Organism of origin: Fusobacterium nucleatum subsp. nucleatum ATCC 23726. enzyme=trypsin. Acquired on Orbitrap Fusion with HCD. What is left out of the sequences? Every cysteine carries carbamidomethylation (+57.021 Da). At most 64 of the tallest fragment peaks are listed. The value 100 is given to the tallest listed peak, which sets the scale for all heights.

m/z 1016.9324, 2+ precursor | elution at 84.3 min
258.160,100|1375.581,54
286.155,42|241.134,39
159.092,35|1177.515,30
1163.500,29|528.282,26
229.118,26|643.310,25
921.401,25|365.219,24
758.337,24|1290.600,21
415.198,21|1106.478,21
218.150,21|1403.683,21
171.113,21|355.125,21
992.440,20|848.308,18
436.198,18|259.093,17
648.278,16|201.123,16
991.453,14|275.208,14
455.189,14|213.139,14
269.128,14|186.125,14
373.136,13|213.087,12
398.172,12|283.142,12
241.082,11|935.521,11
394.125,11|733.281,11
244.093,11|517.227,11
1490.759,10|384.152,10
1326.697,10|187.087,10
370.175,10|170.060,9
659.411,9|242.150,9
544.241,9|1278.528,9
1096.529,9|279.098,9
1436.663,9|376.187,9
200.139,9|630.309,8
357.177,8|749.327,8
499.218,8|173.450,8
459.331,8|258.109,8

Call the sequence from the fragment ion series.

The precursor at m/z 1016.9324, charge 2+, has a neutral mass of 2031.850 Da.

With water plus a proton (19.018) as the starting point, the y ladder from the C-terminus reads:
y2 218.150: +199.132 = a mass that would fit A + K
y3 365.219: +147.069 = F
y4 528.282: +163.063 = Y
y5 643.310: +115.028 = D
y6 758.337: +115.027 = D
y7 921.401: +163.064 = Y
y8 992.440: +71.039 = A
y9 1106.478: +114.038 = N
y10 1163.500: +57.022 = G
y11 1278.528: +115.028 = D
y12 1375.581: +97.053 = P
Step from the last y ion to MH+: 657.28 = a gap of unknown composition

b ladder (N-terminus first), start = proton (1.007):
b2 286.155: +285.148 = a mass that would fit E + R, or V + W
b3 415.198: +129.043 = E
b4 544.241: +129.043 = E

Joining the ladders at b 544.241 and y 1375.581: 114.04 = N

Putting the steps together: [285.148 Da]EENPDGNAYDDYF[199.132 Da]. This is not a full sequence.

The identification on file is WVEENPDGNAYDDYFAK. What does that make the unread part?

285.148 = WV (calculated 285.148)
199.132 = AK (calculated 199.132)
Peptide mass: 2031.849 Da (calculated).

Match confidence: 99%
Interpreted peaks: W immonium (159.092), y_2-18 (200.139), y_2-17 (201.123), int PD (213.087), y_2 (218.150), int VE (229.118), int EE-18 (241.082), int EN (244.093), a_2 (258.160), int EE (259.093), int YD (279.098), b_2 (286.155), int EEN-18 (355.125), y_3 (365.219), int EEN (373.136), int NPDG (384.152), int YDD (394.125), b_3 (415.198), int PDGNA (455.189), y_4 (528.282), b_4 (544.241), y_5 (643.310), y_6 (758.337), y_7 (921.401), y_8 (992.440), y_9 (1106.478), y_10 (1163.500), y_11 (1278.528), y_12 (1375.581)